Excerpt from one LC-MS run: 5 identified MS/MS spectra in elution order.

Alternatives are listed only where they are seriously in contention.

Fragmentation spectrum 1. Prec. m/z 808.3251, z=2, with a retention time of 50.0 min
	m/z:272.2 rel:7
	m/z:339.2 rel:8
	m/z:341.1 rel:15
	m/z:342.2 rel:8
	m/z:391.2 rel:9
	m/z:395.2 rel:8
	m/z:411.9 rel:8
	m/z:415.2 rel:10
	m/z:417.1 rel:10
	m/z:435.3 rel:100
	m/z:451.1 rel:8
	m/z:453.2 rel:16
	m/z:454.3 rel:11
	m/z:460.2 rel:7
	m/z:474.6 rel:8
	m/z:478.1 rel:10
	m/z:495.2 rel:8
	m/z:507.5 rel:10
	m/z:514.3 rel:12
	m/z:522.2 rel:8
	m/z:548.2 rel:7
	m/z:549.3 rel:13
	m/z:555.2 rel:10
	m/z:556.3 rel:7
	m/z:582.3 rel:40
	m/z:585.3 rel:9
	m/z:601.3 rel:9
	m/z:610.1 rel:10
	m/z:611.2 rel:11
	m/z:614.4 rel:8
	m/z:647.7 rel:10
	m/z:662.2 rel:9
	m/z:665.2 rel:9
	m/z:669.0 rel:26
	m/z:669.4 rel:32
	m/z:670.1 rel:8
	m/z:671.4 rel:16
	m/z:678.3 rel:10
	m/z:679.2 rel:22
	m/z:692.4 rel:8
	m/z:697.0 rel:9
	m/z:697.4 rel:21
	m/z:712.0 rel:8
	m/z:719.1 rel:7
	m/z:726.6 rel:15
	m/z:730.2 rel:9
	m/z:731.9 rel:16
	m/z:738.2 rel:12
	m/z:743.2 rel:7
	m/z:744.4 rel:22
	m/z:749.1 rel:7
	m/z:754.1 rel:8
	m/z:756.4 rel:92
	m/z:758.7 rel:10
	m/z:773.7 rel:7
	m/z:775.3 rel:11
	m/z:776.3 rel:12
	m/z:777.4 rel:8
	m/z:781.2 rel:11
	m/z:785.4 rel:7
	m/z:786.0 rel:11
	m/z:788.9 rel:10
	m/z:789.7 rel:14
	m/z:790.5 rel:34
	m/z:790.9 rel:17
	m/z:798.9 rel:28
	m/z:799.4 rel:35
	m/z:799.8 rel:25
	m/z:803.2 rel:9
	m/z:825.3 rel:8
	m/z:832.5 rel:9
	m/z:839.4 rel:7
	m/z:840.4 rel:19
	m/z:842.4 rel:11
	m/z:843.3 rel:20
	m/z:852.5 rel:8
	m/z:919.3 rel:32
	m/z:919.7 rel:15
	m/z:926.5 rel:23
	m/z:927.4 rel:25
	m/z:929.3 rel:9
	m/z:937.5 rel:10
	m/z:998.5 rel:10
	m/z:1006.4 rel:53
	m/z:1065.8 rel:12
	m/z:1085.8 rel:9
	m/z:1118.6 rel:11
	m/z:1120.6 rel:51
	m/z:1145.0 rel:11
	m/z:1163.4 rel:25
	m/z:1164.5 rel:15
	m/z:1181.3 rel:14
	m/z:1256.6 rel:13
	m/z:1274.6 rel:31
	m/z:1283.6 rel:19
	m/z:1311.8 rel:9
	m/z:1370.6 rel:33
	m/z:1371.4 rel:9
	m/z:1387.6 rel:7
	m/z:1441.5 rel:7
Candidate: MNSYNSYSSM(ox)PYR (prob. 0.99)
Mods: oxidation on M10
Monoisotopic mass: 1614.6443 Da
From protein: Uncharacterized protein (AB1Y20_014688, A0AB34IBK7)
Organism: Prymnesium parvum
Marked peaks:
- y3, 435.3
- y4, 582.3
- y5, 669.4
- y6, 756.4
- y7, 919.3
- y7(2+), 460.2
- y8, 1006.4
- y9, 1120.6
- y10, 1283.6
- y11, 1370.6
- b6, 697.4
- b10, 1181.3
- b12, 1441.5
- b6-18, 679.2
- b7-18, 842.4
- b7-17, 843.3
- b8-18, 929.3
- b10-18, 1163.4
- p-18(2+), 799.4
- b10-18 13C, 1164.5
- y11 13C, 1371.4

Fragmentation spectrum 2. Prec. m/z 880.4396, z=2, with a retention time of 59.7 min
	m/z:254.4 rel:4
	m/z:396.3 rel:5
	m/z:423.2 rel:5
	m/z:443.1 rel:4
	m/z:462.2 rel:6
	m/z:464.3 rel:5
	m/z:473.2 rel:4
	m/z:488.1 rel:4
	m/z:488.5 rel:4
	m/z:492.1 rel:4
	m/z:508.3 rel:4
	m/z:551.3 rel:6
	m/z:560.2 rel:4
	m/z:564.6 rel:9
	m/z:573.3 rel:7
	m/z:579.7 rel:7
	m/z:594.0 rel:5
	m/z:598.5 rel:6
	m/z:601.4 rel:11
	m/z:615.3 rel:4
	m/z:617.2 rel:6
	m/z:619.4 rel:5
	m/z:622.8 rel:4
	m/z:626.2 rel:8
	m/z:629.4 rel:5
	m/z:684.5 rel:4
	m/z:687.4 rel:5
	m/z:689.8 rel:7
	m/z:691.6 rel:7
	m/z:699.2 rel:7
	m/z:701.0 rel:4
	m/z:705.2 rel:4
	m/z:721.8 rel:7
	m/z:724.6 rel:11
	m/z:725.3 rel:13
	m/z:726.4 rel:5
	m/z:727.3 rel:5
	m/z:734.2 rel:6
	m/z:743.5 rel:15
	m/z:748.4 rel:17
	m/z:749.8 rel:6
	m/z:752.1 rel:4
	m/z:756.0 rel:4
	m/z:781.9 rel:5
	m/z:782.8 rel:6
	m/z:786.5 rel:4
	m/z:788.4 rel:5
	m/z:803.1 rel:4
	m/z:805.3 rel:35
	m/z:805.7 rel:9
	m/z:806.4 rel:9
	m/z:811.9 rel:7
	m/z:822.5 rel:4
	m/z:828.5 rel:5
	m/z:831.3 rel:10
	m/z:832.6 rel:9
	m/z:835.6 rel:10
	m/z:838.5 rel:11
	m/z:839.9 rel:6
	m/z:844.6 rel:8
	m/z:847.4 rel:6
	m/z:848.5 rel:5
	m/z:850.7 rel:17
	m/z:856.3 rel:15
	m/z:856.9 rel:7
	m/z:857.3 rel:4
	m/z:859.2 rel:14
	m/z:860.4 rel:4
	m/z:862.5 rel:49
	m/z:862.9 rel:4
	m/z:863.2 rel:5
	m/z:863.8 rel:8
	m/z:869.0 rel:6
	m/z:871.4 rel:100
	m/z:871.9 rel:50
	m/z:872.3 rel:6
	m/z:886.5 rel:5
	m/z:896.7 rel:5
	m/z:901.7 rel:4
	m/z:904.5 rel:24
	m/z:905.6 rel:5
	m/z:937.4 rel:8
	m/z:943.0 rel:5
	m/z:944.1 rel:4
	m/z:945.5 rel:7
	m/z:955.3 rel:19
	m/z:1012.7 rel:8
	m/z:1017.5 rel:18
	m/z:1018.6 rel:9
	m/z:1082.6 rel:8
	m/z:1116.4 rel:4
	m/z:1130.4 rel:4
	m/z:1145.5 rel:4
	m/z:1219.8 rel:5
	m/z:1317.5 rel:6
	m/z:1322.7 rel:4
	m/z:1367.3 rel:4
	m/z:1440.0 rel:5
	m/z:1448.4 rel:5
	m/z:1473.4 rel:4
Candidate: ELEGSQVIVGGTQTEGR (prob. 0.99)
Mods: none
Monoisotopic mass: 1758.8748 Da
From protein: Uncharacterized protein (AB1Y20_016301, A0AB34ICE2)
Organism: Prymnesium parvum
Marked peaks:
- y4, 462.2
- y7, 748.4
- y8, 805.3
- y9, 904.5
- y10, 1017.5
- b7, 743.5
- b8, 856.3
- b9, 955.3
- b10, 1012.7
- y5-17, 573.3
- y8-17, 788.4
- y9-18, 886.5
- b6-18, 626.2
- b7-18, 725.3
- b8-18, 838.5
- b9-18, 937.4
- p-18(2+), 871.4
- y9 13C, 905.6
- y10 13C, 1018.6

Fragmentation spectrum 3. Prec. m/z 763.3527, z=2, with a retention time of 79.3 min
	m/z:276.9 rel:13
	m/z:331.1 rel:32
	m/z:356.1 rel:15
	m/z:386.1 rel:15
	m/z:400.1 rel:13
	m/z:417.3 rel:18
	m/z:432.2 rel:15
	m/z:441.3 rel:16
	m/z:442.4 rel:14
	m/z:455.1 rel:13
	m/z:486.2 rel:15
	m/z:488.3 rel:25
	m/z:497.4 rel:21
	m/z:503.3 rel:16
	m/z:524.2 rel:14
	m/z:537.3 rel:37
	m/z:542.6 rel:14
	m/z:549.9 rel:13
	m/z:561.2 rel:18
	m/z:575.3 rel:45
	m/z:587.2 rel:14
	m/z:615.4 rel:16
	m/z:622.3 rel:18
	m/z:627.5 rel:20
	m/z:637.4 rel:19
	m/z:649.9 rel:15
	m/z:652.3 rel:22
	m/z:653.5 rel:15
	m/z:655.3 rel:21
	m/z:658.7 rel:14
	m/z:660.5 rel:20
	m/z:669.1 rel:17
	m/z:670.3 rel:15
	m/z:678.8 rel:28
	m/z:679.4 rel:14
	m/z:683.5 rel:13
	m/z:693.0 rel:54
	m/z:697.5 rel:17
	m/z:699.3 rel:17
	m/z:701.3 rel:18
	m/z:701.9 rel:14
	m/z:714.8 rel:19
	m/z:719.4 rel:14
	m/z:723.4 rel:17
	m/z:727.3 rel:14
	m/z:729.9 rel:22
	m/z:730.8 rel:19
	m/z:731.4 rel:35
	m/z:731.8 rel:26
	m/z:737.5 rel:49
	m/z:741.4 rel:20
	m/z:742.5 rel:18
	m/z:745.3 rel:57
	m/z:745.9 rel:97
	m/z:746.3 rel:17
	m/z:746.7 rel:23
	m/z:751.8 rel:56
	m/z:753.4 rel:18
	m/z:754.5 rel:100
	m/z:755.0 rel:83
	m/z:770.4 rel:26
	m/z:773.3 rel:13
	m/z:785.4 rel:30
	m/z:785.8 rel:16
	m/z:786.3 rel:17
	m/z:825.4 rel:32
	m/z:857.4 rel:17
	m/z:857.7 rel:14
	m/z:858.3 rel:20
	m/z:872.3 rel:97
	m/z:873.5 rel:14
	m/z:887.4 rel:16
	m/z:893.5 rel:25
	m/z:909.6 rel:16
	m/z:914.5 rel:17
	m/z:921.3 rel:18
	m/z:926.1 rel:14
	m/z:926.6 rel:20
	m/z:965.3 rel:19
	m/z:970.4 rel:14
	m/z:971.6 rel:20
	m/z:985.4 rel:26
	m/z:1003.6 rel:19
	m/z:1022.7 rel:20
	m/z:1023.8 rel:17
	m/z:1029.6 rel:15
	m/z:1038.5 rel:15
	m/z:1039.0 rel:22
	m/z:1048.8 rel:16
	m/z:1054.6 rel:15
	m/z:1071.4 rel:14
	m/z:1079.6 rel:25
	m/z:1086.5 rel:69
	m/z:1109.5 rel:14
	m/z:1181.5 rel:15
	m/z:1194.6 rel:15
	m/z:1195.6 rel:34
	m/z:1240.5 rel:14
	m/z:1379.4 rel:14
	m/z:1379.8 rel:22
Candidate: VAEM(ox)GTC(cam)WSELVK (prob. 0.90)
Mods: oxidation on M4 and carbamidomethylation on C7
Monoisotopic mass: 1524.6953 Da
From protein: Uncharacterized protein (AB1Y20_006381, A0AB34J2I2)
Organism: Prymnesium parvum
Marked peaks:
- y4, 488.3
- y5, 575.3
- y7, 921.3
- y9, 1079.6
- b9, 1038.5
- b12, 1379.8
- b5-18, 486.2
- b6-18, 587.2
- p-18(2+), 754.5

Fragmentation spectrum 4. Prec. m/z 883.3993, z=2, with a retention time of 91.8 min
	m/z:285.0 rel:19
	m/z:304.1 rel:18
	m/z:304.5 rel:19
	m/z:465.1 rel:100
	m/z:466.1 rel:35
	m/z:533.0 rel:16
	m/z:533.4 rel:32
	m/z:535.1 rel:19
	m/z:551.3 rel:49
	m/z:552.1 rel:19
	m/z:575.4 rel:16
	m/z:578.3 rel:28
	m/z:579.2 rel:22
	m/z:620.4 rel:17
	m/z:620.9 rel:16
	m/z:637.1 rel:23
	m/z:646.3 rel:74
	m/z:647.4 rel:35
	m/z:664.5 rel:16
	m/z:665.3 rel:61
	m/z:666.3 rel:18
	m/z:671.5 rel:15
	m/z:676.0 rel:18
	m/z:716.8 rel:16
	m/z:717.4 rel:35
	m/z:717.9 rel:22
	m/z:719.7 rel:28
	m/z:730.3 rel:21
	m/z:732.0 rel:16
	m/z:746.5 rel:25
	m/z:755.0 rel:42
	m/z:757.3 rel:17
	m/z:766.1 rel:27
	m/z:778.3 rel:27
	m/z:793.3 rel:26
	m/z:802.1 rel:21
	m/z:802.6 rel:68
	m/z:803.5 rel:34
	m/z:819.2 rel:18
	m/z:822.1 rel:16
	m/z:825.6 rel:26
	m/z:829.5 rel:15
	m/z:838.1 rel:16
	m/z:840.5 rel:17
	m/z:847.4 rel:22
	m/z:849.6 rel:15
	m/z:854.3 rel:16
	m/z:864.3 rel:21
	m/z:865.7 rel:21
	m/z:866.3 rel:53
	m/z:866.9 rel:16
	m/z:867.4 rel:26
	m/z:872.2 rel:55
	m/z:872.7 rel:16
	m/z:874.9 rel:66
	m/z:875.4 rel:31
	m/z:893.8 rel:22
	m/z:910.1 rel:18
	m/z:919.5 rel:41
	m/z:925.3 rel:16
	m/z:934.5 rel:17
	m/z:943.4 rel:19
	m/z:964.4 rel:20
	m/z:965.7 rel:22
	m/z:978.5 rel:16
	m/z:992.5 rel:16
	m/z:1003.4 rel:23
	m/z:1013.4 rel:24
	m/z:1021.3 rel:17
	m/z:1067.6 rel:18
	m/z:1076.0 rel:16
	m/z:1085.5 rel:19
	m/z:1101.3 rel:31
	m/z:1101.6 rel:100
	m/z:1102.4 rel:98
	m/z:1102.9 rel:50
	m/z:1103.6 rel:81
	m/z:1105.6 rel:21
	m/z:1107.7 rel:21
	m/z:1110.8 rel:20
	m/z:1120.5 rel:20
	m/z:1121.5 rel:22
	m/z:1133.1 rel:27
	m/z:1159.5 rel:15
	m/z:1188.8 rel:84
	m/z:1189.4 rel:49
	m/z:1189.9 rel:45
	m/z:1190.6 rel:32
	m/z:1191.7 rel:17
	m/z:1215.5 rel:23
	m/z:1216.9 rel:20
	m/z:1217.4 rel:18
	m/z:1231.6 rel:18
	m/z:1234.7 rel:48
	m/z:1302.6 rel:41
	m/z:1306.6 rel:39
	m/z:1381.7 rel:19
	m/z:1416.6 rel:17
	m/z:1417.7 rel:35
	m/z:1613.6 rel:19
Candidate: YWDISPSDGVLNDER (prob. 0.99)
Mods: none
Monoisotopic mass: 1764.7955 Da
From protein: Polycystin cation channel PKD1/PKD2 domain-containing protein (AB1Y20_016555, A0AB34IBN8)
Organism: Prymnesium parvum
Marked peaks:
- y2, 304.1
- y4, 533.4
- y5, 646.3
- y7, 802.6
- y10, 1101.6
- y10(2+), 551.3
- y11, 1188.8
- y13, 1416.6
- b3, 465.1
- b4, 578.3
- b5, 665.3
- b7, 849.6
- b8, 964.4
- b10, 1120.5
- b9-18, 1003.4
- b11-18, 1215.5
- b3 13C, 466.1
- y5 13C, 647.4
- b5 13C, 666.3
- y7 13C, 803.5

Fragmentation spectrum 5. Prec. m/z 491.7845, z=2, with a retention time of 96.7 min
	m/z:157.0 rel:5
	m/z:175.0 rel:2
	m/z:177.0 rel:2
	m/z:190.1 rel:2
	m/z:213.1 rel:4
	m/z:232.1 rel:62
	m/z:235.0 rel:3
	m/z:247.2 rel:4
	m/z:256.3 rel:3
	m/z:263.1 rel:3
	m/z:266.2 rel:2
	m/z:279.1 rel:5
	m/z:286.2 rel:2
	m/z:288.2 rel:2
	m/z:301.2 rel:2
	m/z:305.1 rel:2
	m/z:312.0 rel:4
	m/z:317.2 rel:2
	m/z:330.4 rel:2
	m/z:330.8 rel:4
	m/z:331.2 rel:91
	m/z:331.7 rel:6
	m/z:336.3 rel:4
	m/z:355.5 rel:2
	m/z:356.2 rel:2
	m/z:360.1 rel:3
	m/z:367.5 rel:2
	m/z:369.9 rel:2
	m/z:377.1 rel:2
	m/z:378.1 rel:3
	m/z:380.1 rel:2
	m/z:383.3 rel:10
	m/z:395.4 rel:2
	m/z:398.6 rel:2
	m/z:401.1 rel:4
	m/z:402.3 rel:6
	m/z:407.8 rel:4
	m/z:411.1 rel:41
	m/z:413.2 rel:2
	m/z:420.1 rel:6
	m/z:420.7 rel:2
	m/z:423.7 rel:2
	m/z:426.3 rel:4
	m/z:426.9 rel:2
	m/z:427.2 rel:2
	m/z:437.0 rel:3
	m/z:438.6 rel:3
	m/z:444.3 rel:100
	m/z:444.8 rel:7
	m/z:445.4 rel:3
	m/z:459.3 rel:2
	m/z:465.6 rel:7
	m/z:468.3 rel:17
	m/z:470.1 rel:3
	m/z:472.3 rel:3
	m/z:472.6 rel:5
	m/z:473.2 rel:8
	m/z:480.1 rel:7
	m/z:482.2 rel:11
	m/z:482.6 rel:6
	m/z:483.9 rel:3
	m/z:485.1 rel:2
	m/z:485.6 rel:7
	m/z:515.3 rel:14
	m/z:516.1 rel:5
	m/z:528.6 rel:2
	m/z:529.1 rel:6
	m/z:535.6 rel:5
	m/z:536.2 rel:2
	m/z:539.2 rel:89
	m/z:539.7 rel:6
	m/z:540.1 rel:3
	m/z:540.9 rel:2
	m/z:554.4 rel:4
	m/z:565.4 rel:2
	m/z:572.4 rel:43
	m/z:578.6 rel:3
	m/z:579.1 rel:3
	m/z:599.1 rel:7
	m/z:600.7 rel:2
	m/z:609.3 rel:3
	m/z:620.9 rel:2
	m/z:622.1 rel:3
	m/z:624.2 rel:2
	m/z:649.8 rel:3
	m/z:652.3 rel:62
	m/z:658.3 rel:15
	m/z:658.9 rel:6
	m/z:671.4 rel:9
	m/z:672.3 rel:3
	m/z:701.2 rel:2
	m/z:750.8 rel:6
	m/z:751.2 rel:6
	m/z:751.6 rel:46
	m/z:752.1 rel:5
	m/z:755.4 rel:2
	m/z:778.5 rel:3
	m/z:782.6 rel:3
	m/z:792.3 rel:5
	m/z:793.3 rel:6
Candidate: (pyro)-QSIVGAIVGR (prob. 0.99)
Mods: cyclisation to pyroglutamate on the N-terminus
Monoisotopic mass: 981.5607 Da
From protein: enoyl-[acyl-carrier-protein] reductase (AB1Y20_017248, A0AB34JLX0)
Organism: Prymnesium parvum
Marked peaks:
- y2, 232.1
- y3, 331.2
- y4, 444.3
- y5, 515.3
- y6, 572.4
- y7, 671.4
- b4, 411.1
- b5, 468.3
- b6, 539.2
- b7, 652.3
- b8, 751.6
- y4-18, 426.3
- a4, 383.3
- y7 13C, 672.3

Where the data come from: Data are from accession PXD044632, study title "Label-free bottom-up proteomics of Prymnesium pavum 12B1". Sampled organism(s): Prymnesium parvum. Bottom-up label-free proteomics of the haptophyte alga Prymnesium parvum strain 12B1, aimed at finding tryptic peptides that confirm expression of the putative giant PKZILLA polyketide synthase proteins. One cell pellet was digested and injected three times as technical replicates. Recorded for this sample: strain: 12B1; material: lyophilized cell pellet; extract: tryptic peptides (urea/SDS lysate). Proteins were proteolysed with trypsin. The mass spectrometer used was Orbitrap Fusion, with CID as the fragmentation method. Fragment m/z values are accurate only to about 0.5.